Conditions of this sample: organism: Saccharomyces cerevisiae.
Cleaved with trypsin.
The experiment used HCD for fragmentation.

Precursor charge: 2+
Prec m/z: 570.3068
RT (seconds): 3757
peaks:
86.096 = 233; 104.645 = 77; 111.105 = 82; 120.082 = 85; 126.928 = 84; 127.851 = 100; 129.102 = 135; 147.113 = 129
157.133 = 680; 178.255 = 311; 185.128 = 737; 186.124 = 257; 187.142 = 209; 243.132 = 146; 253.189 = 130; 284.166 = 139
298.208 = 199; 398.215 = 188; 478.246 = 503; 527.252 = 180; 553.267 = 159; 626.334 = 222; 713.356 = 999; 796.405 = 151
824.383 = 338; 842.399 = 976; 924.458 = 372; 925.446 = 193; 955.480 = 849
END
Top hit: ALLESVENHK, probability 99%
Chemical formula: C49H82N14O17
Theoretical neutral mass: 1138.5982 Da
Precursor error: +0.7 ppm
Matched intensity: 74%
Bonds covered: 7 of 9
Order not fixed by the main ion series: A1-L2, N8-H9
Peak assignments:
147.113 y1
398.215 y3
527.252 y4
626.334 y5
713.356 y6
842.399 y7
955.480 y8
478.246 y8^2
185.128 b2
298.208 b3
129.102 y1-18
824.383 y7-18
157.133 a2
243.132 internal LE
86.096 imm(L/I)